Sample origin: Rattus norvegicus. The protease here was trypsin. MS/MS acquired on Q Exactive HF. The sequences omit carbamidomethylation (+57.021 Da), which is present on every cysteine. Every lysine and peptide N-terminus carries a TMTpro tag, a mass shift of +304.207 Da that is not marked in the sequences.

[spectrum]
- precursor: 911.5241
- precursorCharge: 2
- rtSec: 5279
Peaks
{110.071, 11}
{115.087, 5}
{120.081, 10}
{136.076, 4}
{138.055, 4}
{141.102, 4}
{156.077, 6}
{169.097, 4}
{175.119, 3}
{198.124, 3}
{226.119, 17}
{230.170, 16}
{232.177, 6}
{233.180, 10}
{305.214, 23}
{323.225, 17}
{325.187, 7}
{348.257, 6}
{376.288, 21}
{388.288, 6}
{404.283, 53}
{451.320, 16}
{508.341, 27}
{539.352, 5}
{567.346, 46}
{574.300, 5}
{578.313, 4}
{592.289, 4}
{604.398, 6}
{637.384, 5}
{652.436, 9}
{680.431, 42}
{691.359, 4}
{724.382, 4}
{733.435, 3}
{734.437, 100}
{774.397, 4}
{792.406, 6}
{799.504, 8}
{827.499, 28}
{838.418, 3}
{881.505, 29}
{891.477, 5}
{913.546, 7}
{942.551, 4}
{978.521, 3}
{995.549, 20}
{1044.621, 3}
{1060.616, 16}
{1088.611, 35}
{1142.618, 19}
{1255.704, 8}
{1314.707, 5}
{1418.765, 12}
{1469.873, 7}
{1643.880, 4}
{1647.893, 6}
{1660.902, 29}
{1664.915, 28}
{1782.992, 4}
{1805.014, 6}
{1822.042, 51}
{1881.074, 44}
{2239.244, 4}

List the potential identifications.
  VYLFNFPEGK (99%)

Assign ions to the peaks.
* 734.44 = y4
* 404.28 = b1
* 1822.04 = precursor
* 567.35 = b2
* 680.43 = b3
* 1088.61 = b6
* 881.51 = y5
* 827.50 = b4
* 508.34 = y2
* 305.21 = intact tag
* 376.29 = a1
* 995.55 = y6
* 1142.62 = y7
* 451.32 = y1
* 1060.62 = a6
* 1418.77 = y9
* 120.08 = Imm-F
* 652.44 = a3
* 1255.70 = y8
* 799.50 = a4
* 539.35 = a2
* 1314.71 = b8
* 637.38 = y3
* 136.08 = Imm-Y
* 978.52 = y6-NH3

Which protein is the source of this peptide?
Semaphorin-7A (Sema7a, A6J4Y5), residues 92 to 101.

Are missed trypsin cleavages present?
The peptide contains none.

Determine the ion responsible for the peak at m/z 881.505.
At m/z 881.505 the ion is y5, which denotes the last 5 residues (FPEGK), charge 1+.

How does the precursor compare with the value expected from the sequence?
Calculated m/z 911.5234 implies an error of +0.8 ppm.